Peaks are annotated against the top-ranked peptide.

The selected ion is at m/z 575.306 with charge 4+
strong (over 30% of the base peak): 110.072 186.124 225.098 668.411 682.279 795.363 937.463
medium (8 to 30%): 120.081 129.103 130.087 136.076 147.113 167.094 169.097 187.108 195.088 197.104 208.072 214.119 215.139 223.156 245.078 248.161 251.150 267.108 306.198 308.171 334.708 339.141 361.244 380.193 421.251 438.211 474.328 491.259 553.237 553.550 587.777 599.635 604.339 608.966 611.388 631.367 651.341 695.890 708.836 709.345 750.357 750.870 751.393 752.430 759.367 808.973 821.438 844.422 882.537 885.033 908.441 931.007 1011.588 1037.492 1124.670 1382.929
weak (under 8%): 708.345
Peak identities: b2 = 225.098 | imm(H) = 110.072 | internal-NV-CO = 186.124 | b6 = 682.279 | y6 = 668.411 | b7 = 795.363 | y2 = 248.161 | y1-H2O = 129.103 | y1 = 147.113 | y11²⁺ = 631.367 | y16²⁺ = 931.007 | y4 = 474.328 | y9 = 1011.588 | y1-NH3 = 130.087 | b3 = 339.141 | y11³⁺ = 421.251 | b15²⁺ = 844.422 | y13²⁺ = 752.430 | y3 = 361.244 | b13-H2O²⁺ = 750.357 | b16³⁺ = 608.966 | b13²⁺ = 759.367 | internal-NV = 214.119 | b5 = 553.237 | b4 = 438.211 | b10²⁺ = 587.777 | y10 = 1124.670 | b12²⁺ = 708.836 | y8 = 882.537 | a2 = 197.104 | internal-LEH = 380.193 | internal-GH-CO = 167.094 | y5²⁺ = 306.198 | b9 = 1037.492 | y12²⁺ = 695.890 | internal-HI = 251.150 | internal-GH = 195.088 | internal-EH = 267.108 | internal-TI = 215.139 | y19⁴⁺ = 553.550 | y5 = 611.388 | internal-IGH = 308.171 | y6²⁺ = 334.708 | y14²⁺ = 808.973 | internal-HI-CO = 223.156 | b8 = 908.441 | internal-DE = 245.078
Hits: {"SHNVDELLEHIETIGHLITK": 0.99}
Modifications: none; Calculated monoisotopic mass: 2297.2016 Da; Matched intensity: 80%; Cleavages seen: 19 of 19; From protein: 26S proteasome regulatory subunit RPN5 (RPN5, Q12250); Location: 416-435; Species: Saccharomyces cerevisiae; Neutral mass: 2297.195 Da; Termini: one end was not made by the enzyme; Stretches of unproven order: none

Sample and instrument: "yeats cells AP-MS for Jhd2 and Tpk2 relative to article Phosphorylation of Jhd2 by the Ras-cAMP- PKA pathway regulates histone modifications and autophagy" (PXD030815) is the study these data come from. The sample material stems from Saccharomyces cerevisiae. The study asks how glucose availability, via the Ras-cAMP-PKA pathway, regulates histone H3K4 trimethylation through phosphorylation of the demethylase Jhd2 by the PKA subunit Tpk2. Affinity purification-mass spectrometry of tagged Jhd2 and Tpk2 from yeast was used to find interacting proteins and to map Jhd2 phosphorylation sites (S321, S340). Experimental condition: material: affinity-purified protein complexes from cell lysate; medium: YPD rich medium; time: grown to OD600 1.0; extract: anti-FLAG or IgG bead affinity purification, on-bead trypsin digest. Protease: trypsin. Instrument: Q Exactive HF, HCD.